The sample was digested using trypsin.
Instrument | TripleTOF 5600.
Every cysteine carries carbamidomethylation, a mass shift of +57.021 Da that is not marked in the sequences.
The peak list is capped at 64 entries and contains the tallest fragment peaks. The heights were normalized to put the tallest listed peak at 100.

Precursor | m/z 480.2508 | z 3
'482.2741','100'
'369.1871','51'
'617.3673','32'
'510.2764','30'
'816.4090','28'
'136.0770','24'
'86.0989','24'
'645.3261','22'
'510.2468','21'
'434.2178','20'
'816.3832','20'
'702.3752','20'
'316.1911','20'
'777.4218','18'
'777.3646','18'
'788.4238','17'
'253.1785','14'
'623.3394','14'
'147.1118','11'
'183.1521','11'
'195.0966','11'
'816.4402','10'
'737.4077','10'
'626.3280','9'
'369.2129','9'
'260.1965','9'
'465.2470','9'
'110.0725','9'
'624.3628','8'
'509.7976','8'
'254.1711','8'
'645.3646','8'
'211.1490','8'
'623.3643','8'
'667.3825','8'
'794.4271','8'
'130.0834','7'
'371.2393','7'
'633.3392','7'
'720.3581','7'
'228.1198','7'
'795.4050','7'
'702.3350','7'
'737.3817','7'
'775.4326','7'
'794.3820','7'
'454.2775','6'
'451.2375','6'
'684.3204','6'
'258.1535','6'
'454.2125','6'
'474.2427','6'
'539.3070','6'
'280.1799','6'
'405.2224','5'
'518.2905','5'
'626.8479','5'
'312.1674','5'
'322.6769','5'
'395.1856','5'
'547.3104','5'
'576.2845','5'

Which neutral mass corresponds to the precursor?
1437.731 Da, where the mass equals 3 times (m/z − 1.00728).

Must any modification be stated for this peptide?
The answer is no.

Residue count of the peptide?
Residues: 13.

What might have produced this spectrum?
RPDLYGNLGHPLS, 99%

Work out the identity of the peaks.
- y3, 316.19
- y5, 510.28
- y6, 623.34
- y7, 737.38
- y8, 794.43
- b3, 369.19
- b4, 482.27
- b5, 645.33
- b7, 816.41
- b8^2+, 465.25
- y7-NH3, 720.36
- a4, 454.28
- precursor-H2O^3+, 474.24
- immonium L/I, 86.10
- immonium H, 110.07
- immonium Y, 136.08

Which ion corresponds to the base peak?
m/z 482.2741 is labelled b4, which refers to the first 4 residues (RPDL), charge 1+.

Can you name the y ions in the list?
y3, y5, y6, y7 and y8.